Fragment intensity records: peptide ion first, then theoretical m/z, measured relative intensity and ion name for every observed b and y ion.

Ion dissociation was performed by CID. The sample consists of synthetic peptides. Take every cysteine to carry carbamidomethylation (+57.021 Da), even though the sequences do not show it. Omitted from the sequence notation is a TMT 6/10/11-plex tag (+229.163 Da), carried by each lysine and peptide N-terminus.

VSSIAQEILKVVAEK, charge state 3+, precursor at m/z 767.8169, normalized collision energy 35
329.239, 17% "b1"
376.276, 47% "y1"
416.271, 14% "b2"
503.303, 18% "b3"
505.318, 34% "y2"
566.379, 34% "y6^2"
576.355, 78% "y3"
616.387, 26% "b4"
622.921, 35% "y7^2"
675.424, 83% "y4"
687.424, 22% "b5"
743.984, 14% "y9^2"
774.492, 41% "y5"
808.013, 18% "y10^2"
814.013, 100% "b11^2"
815.482, 11% "b6"
843.532, 35% "y11^2"
863.548, 54% "b12^2"
899.066, 59% "b13^2"
900.074, 29% "y12^2"
943.590, 22% "y13^2"
944.525, 58% "b7"
963.587, 74% "b14^2"
987.106, 46% "y14^2"
1057.609, 24% "b8"
1131.750, 14% "y6"
1170.693, 20% "b9"
1244.834, 8% "y7"
1357.918, 2% "y8"
1486.961, 2% "y9"
1527.951, 2% "b10"
1615.019, 1% "y10"
1686.057, 1% "y11"
1726.088, 1% "b12"

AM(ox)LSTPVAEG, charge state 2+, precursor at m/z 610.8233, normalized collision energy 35
205.082, 2% "y2"
276.119, 3% "y3"
301.207, 2% "b1"
472.240, 14% "y5"
561.327, 2% "b3"
573.288, 100% "y6"
648.359, 4% "b4"
660.320, 1% "y7"
749.406, 20% "b5"
945.528, 10% "b7"
1016.565, 11% "b8"

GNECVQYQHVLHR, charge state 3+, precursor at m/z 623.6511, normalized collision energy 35
175.119, 5% "y1"
262.669, 3% "y4^2"
287.192, 3% "b1"
312.178, 23% "y2"
331.198, 21% "y5^2"
395.228, 18% "y6^2"
401.235, 15% "b2"
425.262, 74% "y3"
476.759, 26% "y7^2"
524.330, 69% "y4"
530.277, 33% "b3"
590.323, 21% "y9^2"
661.389, 95% "y5"
670.338, 8% "y10^2"
673.311, 8% "b9^2"
690.308, 64% "b4"
722.846, 46% "b10^2"
779.388, 74% "b11^2"
789.448, 100% "y6"
791.881, 8% "y12^2"
847.917, 95% "b12^2"
917.435, 67% "b6"
952.511, 46% "y7"
1080.570, 31% "y8"
1208.557, 23% "b8"

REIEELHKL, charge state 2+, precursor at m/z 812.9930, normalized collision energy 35
370.255, 1% "y4^2"
386.271, 18% "b1"
489.360, 45% "y2"
499.298, 1% "y6^2"
515.314, 10% "b2"
568.817, 4% "b7^2"
626.419, 38% "y3"
628.398, 10% "b3"
739.503, 62% "y4"
747.446, 100% "b8^2"
757.441, 60% "b4"
868.545, 47% "y5"
886.483, 51% "b5"
997.588, 12% "y6"
999.567, 25% "b6"
1110.672, 19% "y7"
1136.626, 38% "b7"
1239.715, 21% "y8"

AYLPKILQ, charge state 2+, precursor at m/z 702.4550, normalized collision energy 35
301.207, 11% "b1"
464.271, 23% "b2"
516.336, 14% "b5^2"
572.878, 62% "b6^2"
577.355, 30% "b3"
629.420, 100% "b7^2"
674.407, 2% "b4"
730.502, 1% "y4"
827.555, 45% "y5"
940.639, 11% "y6"
1031.665, 1% "b5"
1103.703, 13% "y7"
1144.749, 1% "b6"

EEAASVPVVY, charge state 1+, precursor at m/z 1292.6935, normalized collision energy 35
488.255, 11% "b2"
559.292, 15% "b3"
630.330, 25% "b4"
717.362, 48% "b5"
816.430, 100% "b6"
913.483, 3% "b7"
1012.551, 22% "b8"
1111.620, 51% "b9"

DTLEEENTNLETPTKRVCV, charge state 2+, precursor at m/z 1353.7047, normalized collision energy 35
446.245, 14% "b2"
533.286, 9% "y4"
559.329, 14% "b3"
688.371, 43% "b4"
716.413, 2% "y10^2"
773.435, 3% "y11^2"
817.414, 49% "b5"
823.958, 9% "y12^2"
880.980, 8% "y13^2"
890.544, 11% "y5"
945.501, 15% "y14^2"
946.457, 62% "b6"
991.592, 9% "y6"
1010.023, 22% "y15^2"
1060.500, 32% "b7"
1074.544, 12% "y16^2"
1087.565, 8% "b15^2"
1088.645, 100% "y7"
1131.086, 5% "y17^2"
1161.547, 25% "b8"
1189.693, 97% "y8"
1215.150, 3% "b17^2"
1275.590, 72% "b9"
1318.735, 29% "y9"
1388.674, 22% "b10"
1431.819, 12% "y10"
1517.717, 54% "b11"
1545.862, 14% "y11"
1618.765, 17% "b12"
1646.910, 8% "y12"
1760.953, 18% "y13"
1816.865, 5% "b14"
1889.995, 6% "y14"

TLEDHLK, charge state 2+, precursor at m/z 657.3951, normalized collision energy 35
331.218, 9% "b1"
376.276, 30% "y1"
413.219, 1% "b5^2"
444.302, 6% "b2"
469.761, 1% "b6^2"
489.360, 19% "y2"
492.290, 2% "y6^2"
573.345, 17% "b3"
626.419, 100% "y3"
688.371, 100% "b4"
741.446, 15% "y4"
825.430, 16% "b5"
870.488, 9% "y5"
938.514, 11% "b6"
983.572, 9% "y6"

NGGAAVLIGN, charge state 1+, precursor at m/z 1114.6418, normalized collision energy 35
344.213, 2% "b1"
401.235, 2% "b2"
458.256, 5% "b3"
529.293, 16% "b4"
600.330, 36% "b5"
699.399, 68% "b6"
812.483, 93% "b7"
925.567, 100% "b8"
982.588, 33% "b9"

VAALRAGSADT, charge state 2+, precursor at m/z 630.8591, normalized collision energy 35
329.239, 5% "b1"
370.753, 3% "b5^2"
400.276, 2% "b2"
471.313, 4% "b3"
478.298, 1% "b8^2"
513.817, 3% "b9^2"
571.330, 100% "b10^2"
584.397, 3% "b4"
790.405, 2% "y8"
861.442, 3% "y9"
932.480, 12% "y10"

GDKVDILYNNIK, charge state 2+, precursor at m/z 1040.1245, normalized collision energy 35
376.276, 28% "y1"
402.219, 10% "b2"
489.360, 8% "y2"
543.832, 3% "b6^2"
553.842, 1% "y7^2"
603.403, 7% "y3"
611.356, 1% "y8^2"
717.446, 15% "y4"
738.927, 5% "b9^2"
759.477, 6% "b3"
795.948, 26% "b10^2"
839.519, 64% "y10^2"
852.490, 18% "b11^2"
858.545, 18% "b4"
880.509, 31% "y5"
897.032, 8% "y11^2"
973.572, 100% "b5"
993.593, 20% "y6"
1086.656, 16% "b6"
1106.677, 73% "y7"
1199.740, 17% "b7"
1221.704, 14% "y8"
1320.772, 11% "y9"
1362.803, 12% "b8"
1476.846, 12% "b9"
1590.889, 9% "b10"
1678.030, 13% "y10"
1703.973, 12% "b11"

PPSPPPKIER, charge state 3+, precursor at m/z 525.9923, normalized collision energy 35
175.119, 14% "y1"
304.162, 2% "y2"
327.223, 1% "b1"
417.246, 27% "y3"
424.276, 1% "b2"
436.282, 8% "y5^2"
484.808, 12% "y6^2"
511.308, 71% "b3"
533.335, 24% "y7^2"
576.851, 14% "y8^2"
580.366, 14% "b7^2"
608.361, 3% "b4"
625.377, 32% "y9^2"
636.908, 13% "b8^2"
701.429, 100% "b9^2"
705.413, 2% "b5"
871.556, 3% "y5"
968.609, 4% "y6"
1065.662, 7% "y7"
1152.694, 2% "y8"
1249.747, 7% "y9"